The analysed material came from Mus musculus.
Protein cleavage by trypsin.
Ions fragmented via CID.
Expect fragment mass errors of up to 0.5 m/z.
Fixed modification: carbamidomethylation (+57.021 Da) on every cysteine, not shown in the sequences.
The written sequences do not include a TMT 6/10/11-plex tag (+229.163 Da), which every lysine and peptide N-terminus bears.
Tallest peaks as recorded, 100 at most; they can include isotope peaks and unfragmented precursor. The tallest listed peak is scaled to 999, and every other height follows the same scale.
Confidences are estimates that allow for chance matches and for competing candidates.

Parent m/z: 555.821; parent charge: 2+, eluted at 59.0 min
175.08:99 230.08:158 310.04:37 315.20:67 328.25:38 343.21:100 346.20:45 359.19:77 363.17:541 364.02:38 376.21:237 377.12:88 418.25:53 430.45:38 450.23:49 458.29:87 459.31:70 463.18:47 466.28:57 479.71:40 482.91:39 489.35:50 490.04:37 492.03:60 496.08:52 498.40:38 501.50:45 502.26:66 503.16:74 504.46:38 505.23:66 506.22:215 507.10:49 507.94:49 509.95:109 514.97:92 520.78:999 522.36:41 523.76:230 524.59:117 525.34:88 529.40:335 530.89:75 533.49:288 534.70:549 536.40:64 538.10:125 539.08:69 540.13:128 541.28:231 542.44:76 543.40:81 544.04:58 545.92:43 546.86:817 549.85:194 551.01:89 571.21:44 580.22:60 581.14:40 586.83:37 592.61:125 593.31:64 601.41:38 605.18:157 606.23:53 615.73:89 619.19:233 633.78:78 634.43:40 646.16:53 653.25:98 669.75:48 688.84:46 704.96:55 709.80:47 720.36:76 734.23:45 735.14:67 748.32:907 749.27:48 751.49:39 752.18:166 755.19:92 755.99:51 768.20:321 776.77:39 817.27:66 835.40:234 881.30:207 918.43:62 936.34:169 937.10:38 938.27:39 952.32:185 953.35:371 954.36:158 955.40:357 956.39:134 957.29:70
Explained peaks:
* 175.08 = y1
* 363.17 = y3
* 492.03 = y4
* 605.18 = y5
* 768.20 = y6
* 343.21 = b1
* 506.22 = b2
* 619.19 = b3
* 748.32 = b4
* 835.40 = b5
* 936.34 = b6
* 601.41 = b3-H2O
* 817.27 = b5-H2O
* 918.43 = b6-H2O
* 315.20 = a1
* 546.86 = prec-H2O++
* 364.02 = y3 13C
* 507.10 = b2 13C
* 606.23 = y5 13C
* 749.27 = b4 13C
Putative peptide: LYLESTR (99%)
Formula: C47[13C]4H84N11[15N]O15 | Explained intensity: 33% | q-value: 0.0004 | From protein: Polyglutamylase complex subunit TTLL1 (Ttll1, Q91V51) | Position in protein: 267-273 | Measured neutral mass: 1109.627 Da